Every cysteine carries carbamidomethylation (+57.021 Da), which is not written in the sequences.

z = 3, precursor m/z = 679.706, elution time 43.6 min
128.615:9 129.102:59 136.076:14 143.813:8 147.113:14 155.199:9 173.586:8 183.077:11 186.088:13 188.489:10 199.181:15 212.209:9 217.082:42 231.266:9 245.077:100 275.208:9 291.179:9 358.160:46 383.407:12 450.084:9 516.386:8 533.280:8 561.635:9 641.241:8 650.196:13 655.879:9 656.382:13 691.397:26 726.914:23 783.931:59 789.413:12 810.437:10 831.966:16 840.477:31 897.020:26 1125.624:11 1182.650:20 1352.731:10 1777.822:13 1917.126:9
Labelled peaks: 147.11 = y_1, 275.21 = y_2, 516.39 = y_4, 1125.62 = y_10, 1182.65 = y_11, 655.88 = y_12^2+, 691.40 = y_13^2+, 726.91 = y_14^2+, 783.93 = y_15^2+, 840.48 = y_16^2+, 897.02 = y_17^2+, 245.08 = b_2, 358.16 = b_3, 129.10 = y_1-H2O, 831.97 = y_16-NH3^2+, 217.08 = a_2, 186.09 = int. NA, 136.08 = imm(Y), 656.38 = y_12^2+ 13C
Putative IDs:
- DELINAAKGSSNSYAIKKK [confident, 99%]
PTMs: none
Chemical formula: C88H149N25O30
Calculated monoisotopic mass: 2036.0902 Da
Intensity explained: 72%
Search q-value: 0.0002

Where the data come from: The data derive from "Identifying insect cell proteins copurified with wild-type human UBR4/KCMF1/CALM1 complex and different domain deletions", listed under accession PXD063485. The analysed material came from Trichoplusia ni. The sample: strain: High Five cells; material: purified recombinant human UBR4/KCMF1/CALM1 complex with copurified insect proteins; extract: HisTrap affinity and size-exclusion purification. Digestion was done with Asp-N. The spectra come from Orbitrap Exploris 480, and fragmentation was by HCD.